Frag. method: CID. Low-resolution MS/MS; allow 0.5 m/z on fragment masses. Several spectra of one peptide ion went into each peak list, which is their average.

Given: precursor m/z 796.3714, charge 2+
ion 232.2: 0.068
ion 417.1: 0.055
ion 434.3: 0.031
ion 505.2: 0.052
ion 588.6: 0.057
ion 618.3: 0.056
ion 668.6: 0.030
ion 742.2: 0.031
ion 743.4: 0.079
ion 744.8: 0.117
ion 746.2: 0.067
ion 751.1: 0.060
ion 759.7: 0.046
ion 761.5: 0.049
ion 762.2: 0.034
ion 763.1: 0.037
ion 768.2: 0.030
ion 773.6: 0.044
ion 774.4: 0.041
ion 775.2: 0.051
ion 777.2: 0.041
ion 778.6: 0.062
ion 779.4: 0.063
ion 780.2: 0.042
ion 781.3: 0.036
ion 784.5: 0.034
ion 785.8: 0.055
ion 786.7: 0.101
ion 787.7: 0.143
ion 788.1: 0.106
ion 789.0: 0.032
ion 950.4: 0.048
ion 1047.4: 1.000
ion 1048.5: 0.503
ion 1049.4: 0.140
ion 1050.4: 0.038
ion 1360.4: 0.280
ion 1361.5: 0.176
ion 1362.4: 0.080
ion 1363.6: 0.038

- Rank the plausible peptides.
  C[Pyro-carbamidomethyl]IC[Carbamidomethyl]KPGFQLASDGR (0.99)

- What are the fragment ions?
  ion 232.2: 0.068 [y2]
ion 417.1: 0.055 [?]
ion 434.3: 0.031 [y4]
ion 505.2: 0.052 [y5]
ion 588.6: 0.057 [?]
ion 618.3: 0.056 [y6]
ion 668.6: 0.030 [?]
ion 742.2: 0.031 [?]
ion 743.4: 0.079 [?]
ion 744.8: 0.117 [?]
ion 746.2: 0.067 [y7]
ion 751.1: 0.060 [?]
ion 759.7: 0.046 [?]
ion 761.5: 0.049 [?]
ion 762.2: 0.034 [?]
ion 763.1: 0.037 [?]
ion 768.2: 0.030 [?]
ion 773.6: 0.044 [?]
ion 774.4: 0.041 [?]
ion 775.2: 0.051 [?]
ion 777.2: 0.041 [?]
ion 778.6: 0.062 [?]
ion 779.4: 0.063 [?]
ion 780.2: 0.042 [?]
ion 781.3: 0.036 [?]
ion 784.5: 0.034 [?]
ion 785.8: 0.055 [?]
ion 786.7: 0.101 [?]
ion 787.7: 0.143 [?]
ion 788.1: 0.106 [?]
ion 789.0: 0.032 [?]
ion 950.4: 0.048 [y9]
ion 1047.4: 1.000 [y10]
ion 1048.5: 0.503 [y10 13C]
ion 1049.4: 0.140 [?]
ion 1050.4: 0.038 [?]
ion 1360.4: 0.280 [b12]
ion 1361.5: 0.176 [b12 13C]
ion 1362.4: 0.080 [?]
ion 1363.6: 0.038 [?]

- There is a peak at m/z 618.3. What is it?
  The ion at m/z 618.3 is y6, corresponding to the last 6 residues (LASDGR), charge 1+.

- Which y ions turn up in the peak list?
  y2, y4, y5, y6, y7, y9 and y10.